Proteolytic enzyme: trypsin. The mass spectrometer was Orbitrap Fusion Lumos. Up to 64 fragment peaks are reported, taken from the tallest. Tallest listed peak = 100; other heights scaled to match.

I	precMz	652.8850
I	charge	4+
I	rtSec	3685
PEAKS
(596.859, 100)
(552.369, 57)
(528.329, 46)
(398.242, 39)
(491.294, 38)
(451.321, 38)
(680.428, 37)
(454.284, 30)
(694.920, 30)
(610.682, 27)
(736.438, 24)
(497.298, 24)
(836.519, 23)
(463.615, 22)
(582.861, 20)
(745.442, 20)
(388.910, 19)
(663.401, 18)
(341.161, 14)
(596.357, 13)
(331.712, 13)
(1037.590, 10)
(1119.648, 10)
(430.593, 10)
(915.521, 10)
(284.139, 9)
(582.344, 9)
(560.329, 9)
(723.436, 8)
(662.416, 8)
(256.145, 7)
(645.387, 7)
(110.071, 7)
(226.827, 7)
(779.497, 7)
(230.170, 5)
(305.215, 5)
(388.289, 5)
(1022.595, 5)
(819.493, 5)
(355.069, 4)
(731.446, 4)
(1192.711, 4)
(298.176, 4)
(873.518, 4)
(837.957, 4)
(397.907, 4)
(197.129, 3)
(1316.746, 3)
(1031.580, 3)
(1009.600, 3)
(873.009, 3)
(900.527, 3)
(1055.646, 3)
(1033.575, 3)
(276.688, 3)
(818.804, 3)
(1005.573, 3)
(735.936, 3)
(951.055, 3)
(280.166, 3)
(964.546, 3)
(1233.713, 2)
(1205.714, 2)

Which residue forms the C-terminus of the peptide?
Lysine (K)

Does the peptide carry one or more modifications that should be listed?
Yes, the peptide has a TMTpro tag on the N-terminus, a TMTpro tag on K4 and a TMTpro tag on K15.

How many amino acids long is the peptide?
Number of residues: 15.

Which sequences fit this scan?
[TMTpro]-NFGK[TMTpro]HPVTPWGVQTK[TMTpro] (prob. 0.99)

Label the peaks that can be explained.
b5 2+ = 596.859 | y2 = 552.369 | b4 2+ = 528.329 | b5 3+ = 398.242 | y1 = 451.321 | y3 = 680.428 | b7 2+ = 694.920 | b11 3+ = 610.682 | b8-H2O 2+ = 736.438 | b8 3+ = 497.298 | y5 = 836.519 | b7 3+ = 463.615 | b8 2+ = 745.442 | y3-NH3 = 663.401 | PWG internal = 341.161 | y3-H2O 2+ = 331.712 | y7 = 1119.648 | b6 3+ = 430.593 | b11 2+ = 915.521 | PW internal = 284.139 | y7 2+ = 560.329 | y3-H2O = 662.416 | PW-CO internal = 256.145 | b6 2+ = 645.387 | immonium H = 110.071 | y4 = 779.497 | cleaved tag = 305.215 | y6 = 1022.595 | y5-NH3 = 819.493 | b5 = 1192.711 | PVT internal = 298.176 | PV internal = 197.129 | b4 = 1055.646 | y2 2+ = 276.688 | y6-NH3 = 1005.573 | PVT-H2O internal = 280.166

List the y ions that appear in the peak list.
y1, y2, y3, y4, y5, y6 and y7.

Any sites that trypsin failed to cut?
Cleavage was missed after K4, for a total of 1.

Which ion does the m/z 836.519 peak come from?
The peak at m/z 836.519 comes from y5, that is, the last 5 residues (GVQTK), charge 1+.

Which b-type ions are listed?
b4, b5, b6, b7, b8 and b11.